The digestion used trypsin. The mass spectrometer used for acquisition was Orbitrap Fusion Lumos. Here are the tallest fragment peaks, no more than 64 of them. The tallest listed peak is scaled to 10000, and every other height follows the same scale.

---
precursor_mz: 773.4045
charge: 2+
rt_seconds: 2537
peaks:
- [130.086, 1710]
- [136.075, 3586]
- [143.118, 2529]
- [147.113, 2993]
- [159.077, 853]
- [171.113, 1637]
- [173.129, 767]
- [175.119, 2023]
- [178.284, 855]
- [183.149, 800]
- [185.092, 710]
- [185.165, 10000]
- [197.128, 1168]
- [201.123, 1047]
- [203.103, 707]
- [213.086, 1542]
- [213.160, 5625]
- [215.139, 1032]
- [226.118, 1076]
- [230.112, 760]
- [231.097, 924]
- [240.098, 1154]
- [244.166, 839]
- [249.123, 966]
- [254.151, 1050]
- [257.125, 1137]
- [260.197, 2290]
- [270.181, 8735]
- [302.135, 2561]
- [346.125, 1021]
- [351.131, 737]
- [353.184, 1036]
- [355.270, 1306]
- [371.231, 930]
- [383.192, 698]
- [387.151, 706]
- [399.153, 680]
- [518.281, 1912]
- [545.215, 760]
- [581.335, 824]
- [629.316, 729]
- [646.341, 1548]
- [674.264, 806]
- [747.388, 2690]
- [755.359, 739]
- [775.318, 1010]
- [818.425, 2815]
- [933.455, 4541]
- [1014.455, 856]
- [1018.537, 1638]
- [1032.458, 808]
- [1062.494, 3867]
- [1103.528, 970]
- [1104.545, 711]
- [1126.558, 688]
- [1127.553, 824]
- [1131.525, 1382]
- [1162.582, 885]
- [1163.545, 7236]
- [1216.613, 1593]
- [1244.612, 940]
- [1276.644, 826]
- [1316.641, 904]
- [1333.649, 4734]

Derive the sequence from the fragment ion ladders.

The neutral mass calculated from the precursor m/z 773.4045 and charge 2+ is 1544.794 Da.

y series (read from the C-terminus; start 19.018, water plus a proton):
y1 147.113: +128.095 = K
y2 260.197: +113.084 = L/I
y4 518.281: +258.084 = a gap consistent with E + E
y5 646.341: +128.060 = Q
y6 747.388: +101.047 = T
y7 818.425: +71.037 = A
y8 933.455: +115.030 = D
y9 1062.494: +129.039 = E
y10 1163.545: +101.051 = T
y12 1333.649: +170.104 = a gap (could be A + V, or G + L/I, in either order)
Step from the last y ion to MH+: 212.15 = a gap (could be L/I + V, in either order)

The b series goes from the N-terminus, and its starting value is a proton (1.007):
b2 213.160: +212.153 = a gap (could be L/I + V, in either order)
b3 270.181: +57.021 = G

From b 270.181, y 1163.545 and the neutral mass: 113.08 = L/I

Together the steps give <212.153>GLTEDATQ<258.084>LK, with each open stretch written as its mass. L is written for L/I.

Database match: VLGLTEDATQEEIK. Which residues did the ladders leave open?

Gap 212.153 -> VL (212.152)
Gap 258.084 -> EE (258.085)
Total: 1544.793 Da calculated, 1544.794 Da from the precursor.

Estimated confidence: 99%
Fragment ions: 130.086 y1-NH3 | 143.118 int. LG-CO | 147.113 y1 | 171.113 int. LG | 185.165 a2 | 197.128 int. LT-H2O | 203.103 int. TE-CO | 213.086 int. TE-H2O | 213.160 b2 | 215.139 int. LT | 230.112 int. TQ | 231.097 int. TE | 260.197 y2 | 270.181 b3 | 346.125 int. TED | 371.231 y3-H2O | 387.151 int. QEE | 518.281 y4 | 629.316 y5-NH3 | 646.341 y5 | 747.388 y6 | 818.425 y7 | 933.455 y8 | 1062.494 y9 | 1163.545 y10 | 1333.649 y12